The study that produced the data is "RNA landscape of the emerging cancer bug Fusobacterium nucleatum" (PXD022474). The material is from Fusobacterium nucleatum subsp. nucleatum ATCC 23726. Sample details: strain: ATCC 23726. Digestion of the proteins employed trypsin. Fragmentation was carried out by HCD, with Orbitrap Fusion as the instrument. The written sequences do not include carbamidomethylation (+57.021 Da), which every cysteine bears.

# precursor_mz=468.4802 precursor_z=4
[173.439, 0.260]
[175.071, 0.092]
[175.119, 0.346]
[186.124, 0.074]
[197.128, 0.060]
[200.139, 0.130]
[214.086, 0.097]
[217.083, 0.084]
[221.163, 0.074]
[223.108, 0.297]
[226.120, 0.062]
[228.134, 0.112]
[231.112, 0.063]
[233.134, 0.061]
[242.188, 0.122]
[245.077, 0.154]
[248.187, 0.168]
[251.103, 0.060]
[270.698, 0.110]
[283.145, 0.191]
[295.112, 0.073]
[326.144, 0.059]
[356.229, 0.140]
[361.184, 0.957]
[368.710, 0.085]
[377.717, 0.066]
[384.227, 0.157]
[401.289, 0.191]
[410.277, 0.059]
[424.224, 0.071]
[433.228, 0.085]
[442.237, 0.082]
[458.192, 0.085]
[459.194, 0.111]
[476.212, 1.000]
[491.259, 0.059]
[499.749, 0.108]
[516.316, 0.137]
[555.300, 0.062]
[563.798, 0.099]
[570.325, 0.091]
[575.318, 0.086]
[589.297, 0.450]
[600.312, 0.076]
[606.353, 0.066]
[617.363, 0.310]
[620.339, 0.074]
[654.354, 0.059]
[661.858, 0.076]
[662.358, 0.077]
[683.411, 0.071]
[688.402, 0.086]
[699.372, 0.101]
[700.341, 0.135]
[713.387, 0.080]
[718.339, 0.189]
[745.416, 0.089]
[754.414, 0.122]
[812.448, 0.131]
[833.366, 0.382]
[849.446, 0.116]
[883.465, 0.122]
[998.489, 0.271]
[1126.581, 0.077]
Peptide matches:
1. SSYFM[Oxidation]LKDEHTDLLR	firm, 99%
Monoisotopic mass: 1869.8931 Da
Matched intensity: 24%
Bonds covered: 10 of 14
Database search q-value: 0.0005
Protein: 2-hydroxyglutaryl-CoA dehydratase D-component (hgdB, D5RC19)
Species: Fusobacterium nucleatum
Observed mass: 1869.892 Da
Order not shown by the fragments: Y3-M5
Peak labels:
175.071	b2
175.119	y1
368.710	y6-H2O(2+)
377.717	y6(2+)
401.289	y3
433.228	y7-H2O(2+)
442.237	y7(2+)
499.749	y8(2+)
516.316	y4
563.798	y9(2+)
617.363	y5
620.339	y10(2+)
754.414	y6
883.465	y7
998.489	y8
1126.581	y9